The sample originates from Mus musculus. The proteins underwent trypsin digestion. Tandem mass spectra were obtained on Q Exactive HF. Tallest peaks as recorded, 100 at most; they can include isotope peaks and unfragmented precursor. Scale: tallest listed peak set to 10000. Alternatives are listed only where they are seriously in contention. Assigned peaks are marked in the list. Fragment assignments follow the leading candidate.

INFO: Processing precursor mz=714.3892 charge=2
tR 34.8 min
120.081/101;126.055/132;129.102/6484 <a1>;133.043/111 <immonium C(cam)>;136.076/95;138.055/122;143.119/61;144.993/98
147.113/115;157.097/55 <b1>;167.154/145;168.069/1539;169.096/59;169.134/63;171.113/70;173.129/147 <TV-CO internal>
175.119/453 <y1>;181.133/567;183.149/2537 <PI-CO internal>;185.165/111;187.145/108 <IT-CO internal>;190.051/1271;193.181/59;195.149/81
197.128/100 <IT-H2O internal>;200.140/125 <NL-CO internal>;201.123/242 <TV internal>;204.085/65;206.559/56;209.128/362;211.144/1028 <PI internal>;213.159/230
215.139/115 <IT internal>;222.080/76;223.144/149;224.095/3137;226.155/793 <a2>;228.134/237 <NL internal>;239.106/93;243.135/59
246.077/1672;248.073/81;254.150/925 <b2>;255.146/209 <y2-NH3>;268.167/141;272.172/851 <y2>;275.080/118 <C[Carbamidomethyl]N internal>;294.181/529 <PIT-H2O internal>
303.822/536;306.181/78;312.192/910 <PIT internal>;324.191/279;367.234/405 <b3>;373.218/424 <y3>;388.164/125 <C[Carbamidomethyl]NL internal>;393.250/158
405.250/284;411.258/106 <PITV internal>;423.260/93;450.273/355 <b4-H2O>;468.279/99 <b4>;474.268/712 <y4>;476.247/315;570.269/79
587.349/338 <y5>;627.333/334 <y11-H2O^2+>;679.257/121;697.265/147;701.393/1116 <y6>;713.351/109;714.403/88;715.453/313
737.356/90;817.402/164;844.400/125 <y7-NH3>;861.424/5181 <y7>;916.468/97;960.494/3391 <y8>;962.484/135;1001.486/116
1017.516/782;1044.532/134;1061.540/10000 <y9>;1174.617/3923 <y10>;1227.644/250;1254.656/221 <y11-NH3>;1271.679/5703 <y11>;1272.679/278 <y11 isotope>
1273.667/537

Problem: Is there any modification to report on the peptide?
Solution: Yes. To report: carbamidomethylation on the N-terminus and carbamidomethylation on C6.

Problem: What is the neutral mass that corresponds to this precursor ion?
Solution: Neutral mass: 1426.764 Da; formula: (m/z − 1.00728) × 2.

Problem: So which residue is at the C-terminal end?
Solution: Arginine, written R.

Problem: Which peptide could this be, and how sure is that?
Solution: [Carbamidomethyl]-VPITVC[Carbamidomethyl]NLTTPR
Reliability: fairly confident

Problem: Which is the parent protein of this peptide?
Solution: Ear6 protein (Ear6, Q923L7), residues 101 to 112.